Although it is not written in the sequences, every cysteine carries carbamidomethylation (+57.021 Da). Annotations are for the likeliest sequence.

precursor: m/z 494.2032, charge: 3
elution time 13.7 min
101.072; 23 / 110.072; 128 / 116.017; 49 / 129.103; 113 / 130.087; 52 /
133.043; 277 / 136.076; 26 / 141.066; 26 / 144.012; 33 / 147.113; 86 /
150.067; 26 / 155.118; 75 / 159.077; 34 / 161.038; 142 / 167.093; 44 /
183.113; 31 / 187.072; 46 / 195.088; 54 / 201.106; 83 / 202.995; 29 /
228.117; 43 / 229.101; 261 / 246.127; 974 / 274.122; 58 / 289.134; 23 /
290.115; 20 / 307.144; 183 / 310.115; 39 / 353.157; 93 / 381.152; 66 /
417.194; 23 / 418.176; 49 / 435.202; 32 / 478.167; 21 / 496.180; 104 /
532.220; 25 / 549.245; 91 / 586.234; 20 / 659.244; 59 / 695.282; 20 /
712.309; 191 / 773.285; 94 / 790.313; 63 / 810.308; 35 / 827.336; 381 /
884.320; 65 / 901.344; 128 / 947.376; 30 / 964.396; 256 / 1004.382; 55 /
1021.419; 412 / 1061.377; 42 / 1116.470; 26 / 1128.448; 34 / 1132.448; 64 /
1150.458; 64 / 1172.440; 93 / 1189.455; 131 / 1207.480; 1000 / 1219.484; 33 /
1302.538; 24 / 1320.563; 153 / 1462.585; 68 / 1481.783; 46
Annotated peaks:
101.072	immonium Q
110.072	immonium H
129.103	y1-H2O
130.087	y1-NH3
133.043	a1
136.076	immonium Y
147.113	y1
159.077	int(GE-CO)
167.093	int(GH-CO)
187.072	int(GE)
195.088	int(GH)
246.127	a2
274.122	b2
289.134	y2-H2O
290.115	y2-NH3
307.144	y2
310.115	int(GHD)
381.152	int(GEGH)
417.194	y3-H2O
418.176	y3-NH3
435.202	y3
532.220	y4-NH3
549.245	y4
695.282	y5-NH3
712.309	y5
810.308	y6-NH3
827.336	y6
947.376	y7-NH3
964.396	y7
1004.382	y8-NH3
1021.419	y8
1132.448	y9-H2O
1150.458	y9
1207.480	y10
1320.563	y11
Rank 1: CIGEGHDYNQCK
How sure: near certain
Matched intensity: 73% | Bond coverage: 11 of 11 | Source protein: CBS domain containing protein (ACA1_246090, L8GMN2) | Protein positions: 61-72 | Taxon: Acanthamoeba castellanii | Residues the ladder does not order: none

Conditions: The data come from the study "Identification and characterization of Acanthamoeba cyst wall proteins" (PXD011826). The sample comes from Acanthamoeba castellanii str. Neff. The sample: strain: Neff; material: purified mature cyst walls. Digestion of the proteins employed trypsin.